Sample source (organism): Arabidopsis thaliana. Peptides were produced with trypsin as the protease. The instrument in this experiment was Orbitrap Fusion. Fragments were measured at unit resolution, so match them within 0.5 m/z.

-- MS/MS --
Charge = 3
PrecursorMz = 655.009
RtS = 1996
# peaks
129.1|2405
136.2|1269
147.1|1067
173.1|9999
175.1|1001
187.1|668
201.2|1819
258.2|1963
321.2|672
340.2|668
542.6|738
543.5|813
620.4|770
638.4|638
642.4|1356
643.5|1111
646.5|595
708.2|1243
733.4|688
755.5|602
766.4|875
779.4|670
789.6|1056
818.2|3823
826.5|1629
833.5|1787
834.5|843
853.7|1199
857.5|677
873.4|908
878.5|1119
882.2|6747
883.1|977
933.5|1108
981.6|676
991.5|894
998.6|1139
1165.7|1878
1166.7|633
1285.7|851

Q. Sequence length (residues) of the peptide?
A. 19 residues in total.

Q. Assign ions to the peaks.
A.
ion	m/z
y1-H2O	129.1
immonium Y	136.2
y1	147.1
a2	173.1
b2	201.2
b3	258.2
y5	543.5
y6-H2O	638.4
y13++	708.2
y14++	789.6
y15++	818.2
y16++	853.7
y17++	882.2
y9-NH3	981.6
y9	998.6
y12	1285.7

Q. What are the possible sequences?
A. SIGAGYEATDGERLPLSVK
Assignment confidence: very high
Lower-ranked matches: n/a

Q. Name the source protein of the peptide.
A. Coatomer subunit beta'-3 (At3g15980, Q8L828), residues 329 to 347; it is shared, with other genes numbering 2.

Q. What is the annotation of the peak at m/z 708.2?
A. The peak at m/z 708.2 comes from y13++, that is, the last 13 residues (EATDGERLPLSVK), charge 2+.

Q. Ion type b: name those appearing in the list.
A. b2 and b3.